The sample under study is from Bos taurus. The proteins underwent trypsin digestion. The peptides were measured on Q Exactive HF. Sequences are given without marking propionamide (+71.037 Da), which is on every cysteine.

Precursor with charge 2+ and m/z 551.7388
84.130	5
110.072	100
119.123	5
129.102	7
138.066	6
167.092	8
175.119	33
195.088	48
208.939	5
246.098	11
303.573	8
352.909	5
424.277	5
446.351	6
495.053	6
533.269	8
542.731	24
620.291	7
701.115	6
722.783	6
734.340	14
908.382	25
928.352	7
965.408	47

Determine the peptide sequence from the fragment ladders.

The precursor ion (m/z 551.7388, charge 2+) has a neutral mass of 1101.463 Da.

Here is the y series, read from the C-terminus and starting from water plus a proton (19.018):
y1 175.119: +156.101 = R
y ion 533.269: +358.150 = unidentified residues
y ion 620.291: +87.022 = S
y ion 734.340: +114.049 = N
y ion 908.382: +174.042 = C(+71.04)
y ion 965.408: +57.026 = G
Last y ion to whole peptide (MH+): 137.06 = H

From a start of one proton (1.007), the b ions read from the N-terminal end:
b2 195.088: +194.081 = a gap that may be G + H (this step gives no order)
b ion 928.352: +733.264 = unidentified residues
Remainder from the last b ion to MH+ minus water: 156.11 = R

That gives HGCNS[358.150 Da]R; these steps do not settle the rest.

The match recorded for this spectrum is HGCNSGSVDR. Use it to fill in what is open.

358.150 Da is GSVD, whose residues add up to 358.149.
Peptide mass: 1101.462 Da (calculated).

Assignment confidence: very high, 99%
Peak assignments:
- imm. H, 110.072
- a2, 167.092
- y1, 175.119
- b2, 195.088
- y5, 533.269
- precursor-H2O^2+, 542.731
- y6, 620.291
- y7, 734.340
- y8, 908.382
- b9, 928.352
- y9, 965.408